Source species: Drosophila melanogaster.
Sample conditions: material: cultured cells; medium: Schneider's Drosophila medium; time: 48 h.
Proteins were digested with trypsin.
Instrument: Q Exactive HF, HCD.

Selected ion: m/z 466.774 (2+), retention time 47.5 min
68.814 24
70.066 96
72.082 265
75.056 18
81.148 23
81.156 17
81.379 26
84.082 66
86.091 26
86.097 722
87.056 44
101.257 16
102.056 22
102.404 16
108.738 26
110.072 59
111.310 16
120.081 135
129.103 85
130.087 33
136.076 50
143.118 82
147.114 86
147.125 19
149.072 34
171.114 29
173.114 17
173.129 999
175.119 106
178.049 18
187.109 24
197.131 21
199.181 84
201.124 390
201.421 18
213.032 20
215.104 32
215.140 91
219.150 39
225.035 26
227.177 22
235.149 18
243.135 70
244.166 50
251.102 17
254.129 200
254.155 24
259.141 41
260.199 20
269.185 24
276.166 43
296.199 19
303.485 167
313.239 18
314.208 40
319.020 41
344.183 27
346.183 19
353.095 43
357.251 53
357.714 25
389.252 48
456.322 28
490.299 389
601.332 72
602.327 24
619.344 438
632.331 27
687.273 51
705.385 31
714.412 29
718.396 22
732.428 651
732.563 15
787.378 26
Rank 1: SLLETLTR, probability 0.99
Modified residues: none | Chemical formula: C40H73N11O14 | Theoretical neutral mass: 931.5338 Da | Matched intensity: 64% | Cleavages seen: 6 of 7 | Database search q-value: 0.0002 | Neutral mass: 931.533 Da | Order not fixed by the main ion series: S1-L2
Ions assigned:
y1	175.119
y2	276.166
y3	389.252
y4	490.299
y5	619.344
y6	732.428
b2	201.124
b3	314.208
y2-NH3	259.141
y5-H2O	601.332
y6-H2O	714.412
y6-H2O²⁺	357.714
b3-H2O	296.199
a2	173.129
int. TL-H2O	197.131
int. LL-CO	199.181
int. TL	215.140
int. LL	227.177
int. LE	243.135
int. LET	344.183
imm L/I	86.097
imm E	102.056